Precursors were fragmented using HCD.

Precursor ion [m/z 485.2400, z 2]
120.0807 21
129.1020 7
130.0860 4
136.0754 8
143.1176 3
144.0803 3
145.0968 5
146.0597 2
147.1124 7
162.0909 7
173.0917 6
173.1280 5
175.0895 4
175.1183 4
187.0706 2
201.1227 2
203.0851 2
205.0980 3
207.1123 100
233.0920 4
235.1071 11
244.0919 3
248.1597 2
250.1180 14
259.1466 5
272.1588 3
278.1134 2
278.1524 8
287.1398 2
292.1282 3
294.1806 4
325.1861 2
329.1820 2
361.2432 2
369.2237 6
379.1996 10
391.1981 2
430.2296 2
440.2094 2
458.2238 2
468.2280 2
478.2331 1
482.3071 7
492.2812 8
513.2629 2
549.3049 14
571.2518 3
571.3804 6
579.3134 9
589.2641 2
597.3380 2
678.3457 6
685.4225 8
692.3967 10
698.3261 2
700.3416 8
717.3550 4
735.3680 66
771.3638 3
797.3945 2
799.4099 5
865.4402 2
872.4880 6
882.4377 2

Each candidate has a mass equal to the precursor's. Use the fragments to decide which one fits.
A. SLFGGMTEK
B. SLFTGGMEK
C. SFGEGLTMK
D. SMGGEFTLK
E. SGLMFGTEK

C

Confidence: 99%
Interpreted peaks: F immonium (120.0807) | y1-H2O (129.1020) | y1-NH3 (130.0860) | y1 (147.1124) | internal GE (187.0706) | internal FG (205.0980) | a2 (207.1123) | b2 (235.1071) | internal GEG (244.0919) | internal GLT (272.1588) | y2 (278.1524) | b3 (292.1282) | y3 (379.1996) | y4 (492.2812) | y5 (549.3049) | y6 (678.3457) | y7-H2O (717.3550) | y7 (735.3680) | y8 (882.4377)